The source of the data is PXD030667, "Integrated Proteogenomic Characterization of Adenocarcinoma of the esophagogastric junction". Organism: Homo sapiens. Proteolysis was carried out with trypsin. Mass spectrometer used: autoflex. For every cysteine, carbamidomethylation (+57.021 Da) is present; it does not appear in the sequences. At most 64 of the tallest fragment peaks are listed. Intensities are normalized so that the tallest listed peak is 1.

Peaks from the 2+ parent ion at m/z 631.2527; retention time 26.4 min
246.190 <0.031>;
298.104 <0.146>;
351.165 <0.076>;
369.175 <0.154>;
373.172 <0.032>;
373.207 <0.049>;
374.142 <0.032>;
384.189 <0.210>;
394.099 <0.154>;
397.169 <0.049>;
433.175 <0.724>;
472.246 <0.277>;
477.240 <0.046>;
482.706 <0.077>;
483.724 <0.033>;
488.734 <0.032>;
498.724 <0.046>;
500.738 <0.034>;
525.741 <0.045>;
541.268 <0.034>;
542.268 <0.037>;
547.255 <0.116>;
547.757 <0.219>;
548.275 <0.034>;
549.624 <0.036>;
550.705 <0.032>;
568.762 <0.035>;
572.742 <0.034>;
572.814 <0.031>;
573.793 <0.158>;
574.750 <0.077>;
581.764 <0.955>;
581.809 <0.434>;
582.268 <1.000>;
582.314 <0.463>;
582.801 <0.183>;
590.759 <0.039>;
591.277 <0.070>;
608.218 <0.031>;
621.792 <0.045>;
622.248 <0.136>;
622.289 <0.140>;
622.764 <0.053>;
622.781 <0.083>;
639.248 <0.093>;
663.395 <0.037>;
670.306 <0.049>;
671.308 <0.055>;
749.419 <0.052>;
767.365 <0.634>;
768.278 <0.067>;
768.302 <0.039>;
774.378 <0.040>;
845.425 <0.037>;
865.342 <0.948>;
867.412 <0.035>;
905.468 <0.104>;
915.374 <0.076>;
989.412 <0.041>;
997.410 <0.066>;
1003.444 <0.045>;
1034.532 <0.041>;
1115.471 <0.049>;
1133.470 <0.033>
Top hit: [-17.0265]-QGEVPES[+79.9663]PEAR - very strong, 99%
Modifications: cyclisation to pyroglutamate on the N-terminus and phosphorylation on S7
Formula: C49H77N14O23P
Monoisotopic mass: 1260.5024 Da
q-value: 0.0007
Protein: Nuclear body protein SP140-like protein (SP140L, Q9H930)
Protein's organism: Homo sapiens
Residues whose order the peaks leave open: Q1-E3, P8-R11
Fragment assignments:
246.190 <0.031> = ?;
298.104 <0.146> = b3;
351.165 <0.076> = ?;
369.175 <0.154> = a4;
373.172 <0.032> = ?;
373.207 <0.049> = ?;
374.142 <0.032> = ?;
384.189 <0.210> = y7-H3PO4^2+;
394.099 <0.154> = internal PES[+79.9663];
397.169 <0.049> = b4;
433.175 <0.724> = y7^2+;
472.246 <0.277> = y4;
477.240 <0.046> = ?;
482.706 <0.077> = y8^2+;
483.724 <0.033> = ?;
488.734 <0.032> = ?;
498.724 <0.046> = ?;
500.738 <0.034> = ?;
525.741 <0.045> = ?;
541.268 <0.034> = y5-H3PO4;
542.268 <0.037> = ?;
547.255 <0.116> = ?;
547.757 <0.219> = ?;
548.275 <0.034> = ?;
549.624 <0.036> = ?;
550.705 <0.032> = ?;
568.762 <0.035> = ?;
572.742 <0.034> = ?;
572.814 <0.031> = ?;
573.793 <0.158> = ?;
574.750 <0.077> = ?;
581.764 <0.955> = ?;
581.809 <0.434> = ?;
582.268 <1.000> = precursor-H3PO4^2+;
582.314 <0.463> = ?;
582.801 <0.183> = ?;
590.759 <0.039> = ?;
591.277 <0.070> = ?;
608.218 <0.031> = ?;
621.792 <0.045> = ?;
622.248 <0.136> = precursor-H2O^2+;
622.289 <0.140> = ?;
622.764 <0.053> = ?;
622.781 <0.083> = ?;
639.248 <0.093> = y5;
663.395 <0.037> = ?;
670.306 <0.049> = y6-H3PO4;
671.308 <0.055> = ?;
749.419 <0.052> = ?;
767.365 <0.634> = y7-H3PO4;
768.278 <0.067> = ?;
768.302 <0.039> = y6;
774.378 <0.040> = ?;
845.425 <0.037> = ?;
865.342 <0.948> = y7;
867.412 <0.035> = ?;
905.468 <0.104> = ?;
915.374 <0.076> = ?;
989.412 <0.041> = b10-H3PO4;
997.410 <0.066> = ?;
1003.444 <0.045> = ?;
1034.532 <0.041> = ?;
1115.471 <0.049> = ?;
1133.470 <0.033> = y10-NH3